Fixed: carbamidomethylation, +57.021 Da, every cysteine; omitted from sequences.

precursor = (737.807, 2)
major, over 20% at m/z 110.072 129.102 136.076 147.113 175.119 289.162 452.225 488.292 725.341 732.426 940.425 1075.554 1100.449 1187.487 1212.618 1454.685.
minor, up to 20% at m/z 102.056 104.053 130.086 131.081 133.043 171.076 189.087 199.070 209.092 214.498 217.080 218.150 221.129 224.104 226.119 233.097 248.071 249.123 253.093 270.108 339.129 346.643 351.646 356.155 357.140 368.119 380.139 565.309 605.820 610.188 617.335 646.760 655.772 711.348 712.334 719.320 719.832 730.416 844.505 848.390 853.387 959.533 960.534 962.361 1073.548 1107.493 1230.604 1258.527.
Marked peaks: a1 (102.06) | Imm-C(cam) (133.04) | Imm-Y (136.08) | y1 (175.12) | a2 (189.09) | b2-H2O (199.07) | b2 (217.08) | b3-H2O (270.11) | y2 (289.16) | b4-H2O (357.14) | y3 (452.23) | y4 (565.31) | y5 (725.34) | y6 (853.39) | y7 (940.43) | y8 (1100.45) | y9 (1187.49) | y10 (1258.53)
Best candidate: ESASCSQCLYNR
Confidence: 99%
Competing matches: n/a
Modified residues: only the fixed ones; Chemical formula: C57H91N19O23S2; Monoisotopic mass: 1473.5977 Da; Matched intensity: 33%; Bonds covered: 10 of 11; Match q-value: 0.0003; From protein: FERM, RhoGEF and pleckstrin domain-containing protein 2 (NEMVEDRAFT_v1g216385, A7SRN5)

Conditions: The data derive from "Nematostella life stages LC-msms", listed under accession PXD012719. Taxonomy: Nematostella vectensis. For digestion, trypsin was used. Acquired on Q Exactive. Processing: isotope clusters collapsed and converted to charge 1; other peaks left as measured.